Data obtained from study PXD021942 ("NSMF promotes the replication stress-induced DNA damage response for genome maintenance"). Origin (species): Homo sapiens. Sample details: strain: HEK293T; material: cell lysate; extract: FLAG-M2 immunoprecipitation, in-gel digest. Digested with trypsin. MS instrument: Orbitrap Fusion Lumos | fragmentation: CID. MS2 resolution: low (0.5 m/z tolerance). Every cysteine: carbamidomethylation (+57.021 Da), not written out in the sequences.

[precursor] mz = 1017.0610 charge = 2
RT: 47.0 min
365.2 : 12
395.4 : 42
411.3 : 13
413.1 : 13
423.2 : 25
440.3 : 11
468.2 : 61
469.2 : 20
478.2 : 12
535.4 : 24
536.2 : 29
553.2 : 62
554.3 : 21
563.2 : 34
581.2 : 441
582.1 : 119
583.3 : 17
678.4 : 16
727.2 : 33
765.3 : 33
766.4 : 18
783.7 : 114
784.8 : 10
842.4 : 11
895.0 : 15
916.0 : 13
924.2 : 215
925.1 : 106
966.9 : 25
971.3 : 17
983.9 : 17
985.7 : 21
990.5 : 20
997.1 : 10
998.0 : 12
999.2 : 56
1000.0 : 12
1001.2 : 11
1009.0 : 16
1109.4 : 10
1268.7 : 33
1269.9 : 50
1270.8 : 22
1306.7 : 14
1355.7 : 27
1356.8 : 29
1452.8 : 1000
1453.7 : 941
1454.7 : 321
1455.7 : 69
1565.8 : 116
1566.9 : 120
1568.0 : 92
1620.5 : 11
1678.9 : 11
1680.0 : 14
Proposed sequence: GEPALLPSPEAEAIELAVVK (0.90)
Modifications: none
Calculated mass: 2032.1092 Da
Cleavages seen: 5 of 19
Taxon: Homo sapiens
Stretches of unproven order: G1-E2, P3-L5, P9-K20
Annotated peaks: 1452.8 y14, 1453.7 y14+i, 581.2 b6, 924.2 y18^2, 1566.9 y15+i, 582.1 b6+i, 1565.8 y15, 783.7 y15^2, 553.2 a6, 468.2 b5, 563.2 b6-18, 765.3 b8, 1268.7 y12, 1355.7 y13, 469.2 b5+i, 766.4 b8+i